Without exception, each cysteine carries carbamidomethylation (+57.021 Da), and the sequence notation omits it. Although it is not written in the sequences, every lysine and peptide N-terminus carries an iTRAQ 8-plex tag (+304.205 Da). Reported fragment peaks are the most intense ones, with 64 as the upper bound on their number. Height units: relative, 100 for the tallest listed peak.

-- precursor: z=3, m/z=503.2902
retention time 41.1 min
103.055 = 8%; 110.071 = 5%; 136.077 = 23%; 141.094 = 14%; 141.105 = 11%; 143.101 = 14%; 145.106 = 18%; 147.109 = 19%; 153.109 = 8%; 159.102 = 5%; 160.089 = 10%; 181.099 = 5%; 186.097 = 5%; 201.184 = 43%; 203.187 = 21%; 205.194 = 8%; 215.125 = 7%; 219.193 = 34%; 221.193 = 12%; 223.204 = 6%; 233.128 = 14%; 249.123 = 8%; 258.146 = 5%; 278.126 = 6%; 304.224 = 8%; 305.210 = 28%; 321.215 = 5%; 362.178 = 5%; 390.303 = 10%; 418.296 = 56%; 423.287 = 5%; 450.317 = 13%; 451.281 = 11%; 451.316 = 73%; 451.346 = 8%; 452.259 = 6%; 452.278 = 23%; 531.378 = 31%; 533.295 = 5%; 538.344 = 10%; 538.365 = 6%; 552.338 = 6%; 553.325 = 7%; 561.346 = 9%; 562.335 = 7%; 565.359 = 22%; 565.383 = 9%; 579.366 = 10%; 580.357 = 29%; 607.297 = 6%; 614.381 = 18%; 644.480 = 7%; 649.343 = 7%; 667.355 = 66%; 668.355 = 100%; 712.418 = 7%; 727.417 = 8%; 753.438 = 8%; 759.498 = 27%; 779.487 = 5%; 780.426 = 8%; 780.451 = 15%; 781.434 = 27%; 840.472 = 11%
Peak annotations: 451.316: y1+ | 580.357: y2+ | 452.278: b1+ | 553.325: b2+ | 668.355: b3+ | 781.434: b4+ | 753.438: a4+ | 305.210: intact tag
ID: FTDLFEK
Confidence: 99%
Modifications: only the fixed ones
Precursor error: -3.7 ppm
Cleavages seen: 6 of 6
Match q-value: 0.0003
Source protein: Programmed cell death 6-interacting protein (Pdcd6ip, Q9WU78)
Location: 351-357
Species: Mus musculus
Precursor neutral mass: 1506.849 Da

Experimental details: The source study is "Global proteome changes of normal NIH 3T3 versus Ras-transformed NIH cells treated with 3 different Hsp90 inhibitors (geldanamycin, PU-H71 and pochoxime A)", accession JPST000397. The sample was taken from Mus musculus. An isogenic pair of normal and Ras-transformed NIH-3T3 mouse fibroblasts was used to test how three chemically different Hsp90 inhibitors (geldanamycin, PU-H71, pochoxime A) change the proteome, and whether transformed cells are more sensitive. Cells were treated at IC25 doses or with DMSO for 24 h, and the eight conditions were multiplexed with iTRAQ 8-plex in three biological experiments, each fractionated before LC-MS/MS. Recorded for this sample: material: cultured fibroblast cells; time: 24 h treatment; medium: DMEM with 10% fetal bovine serum; mixed in run: normal NIH-3T3 and Ras-transformed NIH-3T3 cells treated with vehicle (DMSO), geldanamycin, PU-H71 or pochoxime A. Protein cleavage by trypsin. MS used: TripleTOF 5600.